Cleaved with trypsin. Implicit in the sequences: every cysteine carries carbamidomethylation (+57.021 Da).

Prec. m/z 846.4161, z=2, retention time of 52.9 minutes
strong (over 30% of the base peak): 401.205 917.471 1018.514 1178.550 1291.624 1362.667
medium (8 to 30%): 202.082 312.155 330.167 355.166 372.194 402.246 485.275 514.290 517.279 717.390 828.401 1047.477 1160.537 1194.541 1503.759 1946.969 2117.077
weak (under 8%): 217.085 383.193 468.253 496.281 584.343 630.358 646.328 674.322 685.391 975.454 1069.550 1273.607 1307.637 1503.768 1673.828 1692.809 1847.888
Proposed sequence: DTIALCTAESIDNLR
Reliability: 0.99
Mods: only the fixed ones
Elemental formula: C69H118N20O27S
Theoretical neutral mass: 1690.8196 Da
Mass error: -1.2 ppm
Share of listed intensity explained: 78%
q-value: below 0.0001
Neutral mass: 1690.818 Da
Stretches of unproven order: D1-T2, A8-E9, N13-R15
Ions assigned: b2 217.085, b3-H2O 312.155, b3 330.167, b4-H2O 383.193, b4 401.205, y3 402.246, b5-H2O 496.281, b5 514.290, y4 517.279, y5 630.358, y11(2+) 646.328, b6 674.322, y6 717.390, b8-H2O 828.401, y8 917.471, b9 975.454, y9 1018.514, y10-H2O 1160.537, y10 1178.550, y11-H2O 1273.607, y11 1291.624, y12 1362.667